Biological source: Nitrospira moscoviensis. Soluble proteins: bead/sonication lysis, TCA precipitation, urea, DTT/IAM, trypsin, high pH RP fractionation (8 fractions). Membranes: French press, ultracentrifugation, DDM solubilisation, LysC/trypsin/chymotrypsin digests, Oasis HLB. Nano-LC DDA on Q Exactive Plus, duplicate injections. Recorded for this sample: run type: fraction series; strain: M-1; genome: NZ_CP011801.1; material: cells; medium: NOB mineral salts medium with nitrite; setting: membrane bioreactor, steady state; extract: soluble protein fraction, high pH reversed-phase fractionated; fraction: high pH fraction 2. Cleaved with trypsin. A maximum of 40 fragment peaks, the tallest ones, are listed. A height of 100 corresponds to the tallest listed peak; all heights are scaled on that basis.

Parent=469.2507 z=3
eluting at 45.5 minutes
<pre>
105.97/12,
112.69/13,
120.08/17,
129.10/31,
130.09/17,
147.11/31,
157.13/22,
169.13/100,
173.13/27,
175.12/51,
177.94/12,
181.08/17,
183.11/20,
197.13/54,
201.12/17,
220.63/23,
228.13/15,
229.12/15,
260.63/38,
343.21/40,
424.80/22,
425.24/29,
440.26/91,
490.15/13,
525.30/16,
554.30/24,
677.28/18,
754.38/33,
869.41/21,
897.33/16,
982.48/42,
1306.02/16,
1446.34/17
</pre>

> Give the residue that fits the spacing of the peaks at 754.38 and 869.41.
Spacing 115.03 -> aspartate (D), residue mass 115.03.

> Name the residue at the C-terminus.
That is arginine (R).

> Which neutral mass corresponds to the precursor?
1404.730 Da, obtained as 3 × (m/z − 1.00728).

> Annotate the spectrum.
  175.12 y(1)+ +R
  343.21 y(3)+ +PA
  440.26 y(4)+ +P
  220.63 y(4)++
  554.30 y(5)+ +N
  754.38 y(7)+ +AE
  869.41 y(8)+ +D
  228.13 b(3)+ +GAV
  425.24 internal PVLD

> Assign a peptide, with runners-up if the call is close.
GAVPVLDAENPPAR [high, 99%]

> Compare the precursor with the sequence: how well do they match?
Theoretical m/z = 469.2527, thus error = -4.2 ppm.

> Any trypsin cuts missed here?
Missed sites: 0.

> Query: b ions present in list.
b3.